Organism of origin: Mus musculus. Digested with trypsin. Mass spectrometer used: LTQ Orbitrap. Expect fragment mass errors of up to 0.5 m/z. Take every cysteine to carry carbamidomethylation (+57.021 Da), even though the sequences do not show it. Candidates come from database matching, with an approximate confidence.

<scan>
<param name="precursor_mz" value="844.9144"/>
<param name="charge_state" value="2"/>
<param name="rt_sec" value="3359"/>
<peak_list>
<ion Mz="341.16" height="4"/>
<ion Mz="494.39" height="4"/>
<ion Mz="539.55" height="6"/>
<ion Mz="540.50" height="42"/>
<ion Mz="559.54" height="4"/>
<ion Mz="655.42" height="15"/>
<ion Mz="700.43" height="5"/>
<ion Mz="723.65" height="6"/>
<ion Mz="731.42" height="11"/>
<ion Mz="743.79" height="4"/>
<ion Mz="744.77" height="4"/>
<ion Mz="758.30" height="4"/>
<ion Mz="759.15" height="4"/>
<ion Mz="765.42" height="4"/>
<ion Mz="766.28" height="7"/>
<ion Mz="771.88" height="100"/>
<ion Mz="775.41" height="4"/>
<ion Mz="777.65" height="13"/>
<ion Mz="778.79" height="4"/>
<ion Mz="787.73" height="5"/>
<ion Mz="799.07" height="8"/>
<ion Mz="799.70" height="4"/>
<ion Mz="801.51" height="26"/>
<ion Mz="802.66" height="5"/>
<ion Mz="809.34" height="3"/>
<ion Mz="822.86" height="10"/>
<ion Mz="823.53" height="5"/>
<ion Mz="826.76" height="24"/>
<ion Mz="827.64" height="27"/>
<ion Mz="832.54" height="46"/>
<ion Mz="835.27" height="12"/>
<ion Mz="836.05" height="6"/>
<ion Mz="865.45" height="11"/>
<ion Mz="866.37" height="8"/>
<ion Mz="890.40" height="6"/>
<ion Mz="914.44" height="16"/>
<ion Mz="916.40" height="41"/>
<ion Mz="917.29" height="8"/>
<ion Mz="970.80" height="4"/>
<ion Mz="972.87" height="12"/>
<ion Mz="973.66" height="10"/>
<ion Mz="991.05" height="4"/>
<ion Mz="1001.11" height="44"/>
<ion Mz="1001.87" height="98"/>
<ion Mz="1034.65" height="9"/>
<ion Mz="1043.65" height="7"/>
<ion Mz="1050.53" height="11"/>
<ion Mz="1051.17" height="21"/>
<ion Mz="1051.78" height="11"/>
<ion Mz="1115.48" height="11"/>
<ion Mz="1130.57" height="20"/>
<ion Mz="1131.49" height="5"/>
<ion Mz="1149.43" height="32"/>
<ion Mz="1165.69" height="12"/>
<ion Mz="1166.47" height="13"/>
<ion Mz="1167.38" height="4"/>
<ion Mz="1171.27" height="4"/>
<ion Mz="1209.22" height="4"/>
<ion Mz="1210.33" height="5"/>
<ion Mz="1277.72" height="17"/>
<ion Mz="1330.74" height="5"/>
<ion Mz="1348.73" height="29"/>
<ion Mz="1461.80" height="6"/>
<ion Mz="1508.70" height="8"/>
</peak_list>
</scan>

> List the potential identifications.
NLIAFSEDGSDPYVR[+6.0201]
Confidence: confident, 99%

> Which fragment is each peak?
{"y4": 540.50, "y5 +D": 655.42, "y8 +DGS": 914.44, "y9 +E": 1043.65, "y10 +S": 1130.57, "y11 +F": 1277.72, "y12 +A": 1348.73, "y13 +I": 1461.80, "y13^2": 731.42, "b3 +NLI": 341.16, "b5 +AF": 559.54, "b7 +SE": 775.41, "b8 +D": 890.40, "b10 +GS": 1034.65, "b11 +D": 1149.43, "b14 +PYV": 1508.70, "y12-H2O": 1330.74, "b7-NH3": 758.30}

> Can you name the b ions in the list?
b3, b5, b7, b8, b10, b11 and b14.

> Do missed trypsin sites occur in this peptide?
No.

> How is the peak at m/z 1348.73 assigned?
The ion y12 gives the peak at m/z 1348.73; it corresponds to the last 12 residues (AFSEDGSDPYVR), charge 1+.

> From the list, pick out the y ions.
y4, y5, y8, y9, y10, y11, y12 and y13.